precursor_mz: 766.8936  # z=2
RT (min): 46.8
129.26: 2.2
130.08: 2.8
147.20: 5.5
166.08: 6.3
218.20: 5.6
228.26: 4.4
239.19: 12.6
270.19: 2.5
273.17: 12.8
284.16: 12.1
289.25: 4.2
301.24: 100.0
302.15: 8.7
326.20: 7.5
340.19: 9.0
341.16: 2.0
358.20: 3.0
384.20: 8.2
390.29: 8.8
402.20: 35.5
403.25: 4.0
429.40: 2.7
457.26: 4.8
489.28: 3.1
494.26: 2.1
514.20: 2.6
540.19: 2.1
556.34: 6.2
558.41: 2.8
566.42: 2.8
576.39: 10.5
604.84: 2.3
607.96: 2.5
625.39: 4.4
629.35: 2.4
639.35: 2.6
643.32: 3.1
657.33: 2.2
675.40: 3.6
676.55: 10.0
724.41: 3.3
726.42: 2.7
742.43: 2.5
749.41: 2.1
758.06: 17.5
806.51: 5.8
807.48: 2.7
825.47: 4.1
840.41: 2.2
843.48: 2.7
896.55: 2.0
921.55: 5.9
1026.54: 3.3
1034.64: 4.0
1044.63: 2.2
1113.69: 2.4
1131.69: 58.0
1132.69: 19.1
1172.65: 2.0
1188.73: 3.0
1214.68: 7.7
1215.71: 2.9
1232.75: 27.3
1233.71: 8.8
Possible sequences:
1. YHTPLDMVSVTAAK (firm)
Chemical formula: C68H109N17O21S
Monoisotopic mass: 1531.7705 Da
Cleavages seen: 12 of 13
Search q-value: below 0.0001
Protein match: Nebulin (NEB, P20929)
Taxon: Homo sapiens
Observed mass: 1531.773 Da
Residues whose order the peaks leave open: Y1-H2
Marked peaks:
129.26: 2.2 (y1-H2O)
130.08: 2.8 (y1-NH3)
147.20: 5.5 (y1)
166.08: 6.3 (n/a)
218.20: 5.6 (y2)
228.26: 4.4 (n/a)
239.19: 12.6 (n/a)
270.19: 2.5 (n/a)
273.17: 12.8 (a2)
284.16: 12.1 (b2-NH3)
289.25: 4.2 (y3)
301.24: 100.0 (b2)
302.15: 8.7 (n/a)
326.20: 7.5 (n/a)
340.19: 9.0 (n/a)
341.16: 2.0 (n/a)
358.20: 3.0 (n/a)
384.20: 8.2 (b3-H2O)
390.29: 8.8 (y4)
402.20: 35.5 (b3)
403.25: 4.0 (b3 iso1)
429.40: 2.7 (n/a)
457.26: 4.8 (n/a)
489.28: 3.1 (y5)
494.26: 2.1 (n/a)
514.20: 2.6 (n/a)
540.19: 2.1 (n/a)
556.34: 6.2 (n/a)
558.41: 2.8 (y6-H2O)
566.42: 2.8 (y11^2)
576.39: 10.5 (y6)
604.84: 2.3 (n/a)
607.96: 2.5 (n/a)
625.39: 4.4 (n/a)
629.35: 2.4 (n/a)
639.35: 2.6 (n/a)
643.32: 3.1 (n/a)
657.33: 2.2 (n/a)
675.40: 3.6 (y7)
676.55: 10.0 (y13-H2O^2)
724.41: 3.3 (n/a)
726.42: 2.7 (n/a)
742.43: 2.5 (n/a)
749.41: 2.1 (n/a)
758.06: 17.5 (precursor-H2O^2)
806.51: 5.8 (y8)
807.48: 2.7 (y8 iso1)
825.47: 4.1 (n/a)
840.41: 2.2 (b7-H2O)
843.48: 2.7 (n/a)
896.55: 2.0 (n/a)
921.55: 5.9 (y9)
1026.54: 3.3 (b9-H2O)
1034.64: 4.0 (y10)
1044.63: 2.2 (b9)
1113.69: 2.4 (y11-H2O)
1131.69: 58.0 (y11)
1132.69: 19.1 (y11 iso1)
1172.65: 2.0 (n/a)
1188.73: 3.0 (n/a)
1214.68: 7.7 (y12-H2O)
1215.71: 2.9 (n/a)
1232.75: 27.3 (y12)
1233.71: 8.8 (y12 iso1)

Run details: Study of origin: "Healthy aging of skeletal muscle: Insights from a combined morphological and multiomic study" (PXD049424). The sample analysed here came from Homo sapiens. Sample conditions: material: skeletal muscle biopsy; clinical group: healthy (no neuromuscular disorder); extract: whole tissue protein lysate, tryptic digest. Protease used: trypsin. Acquired on Orbitrap Fusion Lumos with HCD. Expect fragment mass errors of up to 0.5 m/z.